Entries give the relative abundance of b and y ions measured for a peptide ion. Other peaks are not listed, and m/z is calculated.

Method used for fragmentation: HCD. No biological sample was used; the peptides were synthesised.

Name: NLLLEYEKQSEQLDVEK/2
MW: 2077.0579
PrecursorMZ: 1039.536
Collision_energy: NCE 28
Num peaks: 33
147.113 16 y1
228.134 54 b2
276.155 35 y2
341.218 100 b3
375.224 45 y3
454.302 28 b4
490.251 34 y4
583.345 27 b5
603.335 18 y5
731.393 15 y6
738.372 4 b12^2+
746.408 10 b6
748.367 4 y12^2+
794.914 3 b13^2+
812.889 12 y13^2+
852.428 7 b14^2+
860.436 10 y7
869.431 22 y14^2+
875.451 13 b7
925.973 27 y15^2+
947.468 35 y8
1003.546 4 b8
1075.527 25 y9
1131.604 15 b9
1203.622 26 y10
1332.664 22 y11
1347.679 9 b11
1475.738 3 b12
1495.728 24 y12
1588.822 3 b13
1624.770 13 y13
1703.849 3 b14
1737.854 3 y14

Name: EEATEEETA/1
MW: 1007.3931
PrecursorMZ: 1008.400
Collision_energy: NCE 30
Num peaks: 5
191.103 29 y2
259.092 100 b2
330.130 46 b3
431.177 65 b4
560.220 34 b5

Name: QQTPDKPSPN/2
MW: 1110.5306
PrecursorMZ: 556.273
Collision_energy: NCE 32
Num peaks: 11
133.061 3 y1
230.114 82 y2
257.124 23 b2
358.172 15 b3
377.690 51 y7^2+
414.198 27 y4
428.214 12 y8^2+
542.293 10 y5
657.320 10 y6
754.373 100 y7
855.421 45 y8

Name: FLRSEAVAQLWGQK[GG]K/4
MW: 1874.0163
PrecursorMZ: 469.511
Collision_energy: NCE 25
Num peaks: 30
147.113 7 y1
259.158 3 y3^2+
261.160 6 b2
287.669 3 y4^2+
317.171 6 b5^2+
352.690 11 b6^2+
358.201 3 y8^3+
380.709 19 y5^2+
389.251 12 y2
391.224 3 y9^3+
402.224 9 b7^2+
417.261 2 b3
437.251 13 y6^2+
437.743 19 b8^2+
501.280 3 y7^2+
501.772 28 b9^2+
517.309 17 y3
536.799 18 y8^2+
558.314 10 b10^2+
574.331 100 y4
576.657 4 y14^3+
586.333 7 y9^2+
621.851 4 y10^2+
633.336 8 b5
704.373 48 b6
760.410 48 y5
803.441 31 b7
873.494 15 y6
874.478 23 b8
1002.537 26 b9

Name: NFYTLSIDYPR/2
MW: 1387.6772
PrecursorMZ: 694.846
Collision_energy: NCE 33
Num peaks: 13
175.119 10 y1
262.119 53 b2
272.172 22 y2
425.182 41 b3
435.235 66 y3
526.230 8 b4
550.262 22 y4
639.314 1 b5
663.346 23 y5
750.378 90 y6
863.462 55 y7
964.510 100 y8
1127.573 94 y9

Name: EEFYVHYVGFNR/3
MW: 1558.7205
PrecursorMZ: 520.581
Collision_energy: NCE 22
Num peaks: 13
247.130 2 y4^2+
259.092 8 b2
289.162 2 y2
436.230 4 y3
446.725 37 y7^2+
493.252 47 y4
496.259 89 y8^2+
577.791 100 y9^2+
592.320 7 y5
651.325 71 y10^2+
715.846 3 y11^2+
755.383 9 y6
892.442 2 y7

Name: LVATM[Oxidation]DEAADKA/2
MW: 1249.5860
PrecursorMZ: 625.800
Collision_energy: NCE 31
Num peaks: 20
213.160 68 b2
218.150 9 y2
284.197 11 b3
333.177 8 y3
385.245 3 b4
404.214 8 y4
433.682 6 y8^2+
475.251 8 y5
484.205 16 y9^2+
519.724 15 y10^2+
569.258 4 y11^2+
604.294 6 y6
719.321 14 y7
776.349 2 b7
847.387 2 b8
866.356 22 y8
967.404 32 y9
1033.451 3 b10
1038.441 100 y10
1137.509 7 y11

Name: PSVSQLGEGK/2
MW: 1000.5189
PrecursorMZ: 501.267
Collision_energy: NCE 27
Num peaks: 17
147.113 4 y1
185.092 51 b2
204.134 26 y2
284.160 14 b3
333.177 3 y3
371.193 5 b4
390.198 25 y4
409.224 2 y8^2+
499.251 6 b5
503.282 18 y5
612.335 6 b6
631.341 11 y6
669.357 1 b7
718.373 81 y7
798.399 7 b8
817.441 72 y8
904.473 100 y9

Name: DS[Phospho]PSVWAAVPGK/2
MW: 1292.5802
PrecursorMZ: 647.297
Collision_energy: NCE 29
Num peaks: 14
147.113 7 y1
204.134 7 y2
283.033 3 b2
301.187 100 y3
400.255 9 y4
471.293 6 y5
506.285 8 y10^2+
542.330 11 y6
728.409 27 y7
827.477 5 y8
894.339 1 b8
914.509 9 y9
993.408 1 b9
1011.562 3 y10

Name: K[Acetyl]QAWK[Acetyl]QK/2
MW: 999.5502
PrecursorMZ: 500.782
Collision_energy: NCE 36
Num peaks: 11
147.113 57 y1
275.171 39 y2
299.171 79 b2
316.182 3 y4^2+
370.208 18 b3
445.277 100 y3
556.288 25 b4
631.356 75 y4
702.393 99 y5
830.452 52 y6
854.452 3 b6

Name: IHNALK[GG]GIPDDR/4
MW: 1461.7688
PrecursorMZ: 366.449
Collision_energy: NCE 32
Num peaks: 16
175.119 41 y1
218.619 1 b4^2+
251.150 46 b2
251.616 58 y4^2+
290.146 100 y2
365.193 28 b3
396.230 4 b6^2+
405.173 57 y3
424.741 2 b7^2+
436.230 63 b4
502.226 95 y4
549.314 27 b5
615.310 2 y5
672.331 4 y6
791.452 2 b6
848.474 2 b7

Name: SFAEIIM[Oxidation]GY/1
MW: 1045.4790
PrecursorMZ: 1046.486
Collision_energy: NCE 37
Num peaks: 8
182.081 3 y1
235.108 88 b2
239.103 5 y2
306.145 100 b3
386.138 27 y3
435.187 76 b4
499.222 4 y4
548.271 12 b5

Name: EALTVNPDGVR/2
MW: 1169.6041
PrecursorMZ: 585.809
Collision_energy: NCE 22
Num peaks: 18
175.119 3 y1
201.087 23 b2
314.171 15 b3
329.169 1 y6^2+
331.209 6 y3
378.704 2 y7^2+
415.219 13 b4
429.227 8 y8^2+
446.236 2 y4
485.769 28 y9^2+
514.287 8 b5
521.288 2 y10^2+
543.289 63 y5
628.330 6 b6
657.331 100 y6
756.400 40 y7
857.448 44 y8
970.532 10 y9